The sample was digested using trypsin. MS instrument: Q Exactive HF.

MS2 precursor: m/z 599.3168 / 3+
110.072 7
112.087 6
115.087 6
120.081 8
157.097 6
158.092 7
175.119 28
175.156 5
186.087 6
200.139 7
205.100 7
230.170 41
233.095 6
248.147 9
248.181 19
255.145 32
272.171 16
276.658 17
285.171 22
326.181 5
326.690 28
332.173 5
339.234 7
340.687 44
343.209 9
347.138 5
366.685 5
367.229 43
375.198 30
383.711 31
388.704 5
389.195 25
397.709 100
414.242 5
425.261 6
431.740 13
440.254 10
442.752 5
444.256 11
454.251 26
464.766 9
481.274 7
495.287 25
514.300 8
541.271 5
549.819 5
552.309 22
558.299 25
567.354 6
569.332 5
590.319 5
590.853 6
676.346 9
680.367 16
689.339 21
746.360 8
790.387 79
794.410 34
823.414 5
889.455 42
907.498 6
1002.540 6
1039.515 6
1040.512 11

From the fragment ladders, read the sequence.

The 3+ precursor ion, m/z 599.3168, has neutral mass 1794.929 Da.

The y-ion series, read from the C-terminus, with a start of 19.018 (water plus a proton):
y1 175.119: +156.101 = R
y2 272.171: +97.052 = P
y3 343.209: +71.038 = A
y4 444.256: +101.047 = T
y5 558.299: +114.043 = N
y6 689.339: +131.040 = M
y7 790.387: +101.048 = T
y8 889.455: +99.068 = V
y9 1002.540: +113.085 = L/I
Delta (MH+ - last y): 793.40 = residues left unassigned

b ions read from the N-terminal end; the starting point is a proton (1.007):
b1 367.229: +366.222 = H with the terminal +229.16
b2 495.287: +128.058 = Q
b3 552.309: +57.022 = G
b4 680.367: +128.058 = Q
b5 794.410: +114.043 = N
b6 907.498: +113.088 = L/I

The peptide that matches is [TMT6plex]-HQGQNLVTMNTAPR, with a calculated mass of 1794.936 Da. The steps do not tell L from I, so the letters chosen there are not shown by the ladders.

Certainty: secure, 99%
Interpreted peaks: imm H at 110.072 | imm R-NH3 at 112.087 | y1-NH3 at 158.092 | y1 at 175.119 | int. QG at 186.087 | int. TM-CO at 205.100 | cleaved tag at 230.170 | int. TM at 233.095 | b2²⁺ at 248.147 | y2-NH3 at 255.145 | y2 at 272.171 | b3²⁺ at 276.658 | y3-NH3 at 326.181 | b4-NH3²⁺ at 332.173 | a1 at 339.234 | b4²⁺ at 340.687 | y3 at 343.209 | int. TMN at 347.138 | b1 at 367.229 | b5-H2O²⁺ at 388.704 | b5-NH3²⁺ at 389.195 | b5²⁺ at 397.709 | y4 at 444.256 | b6²⁺ at 454.251 | b2 at 495.287 | y5-NH3 at 541.271 | b3 at 552.309 | y5 at 558.299 | b4 at 680.367 | y6 at 689.339 | y7 at 790.387 | b5 at 794.410 | y8 at 889.455 | b6 at 907.498 | y9 at 1002.540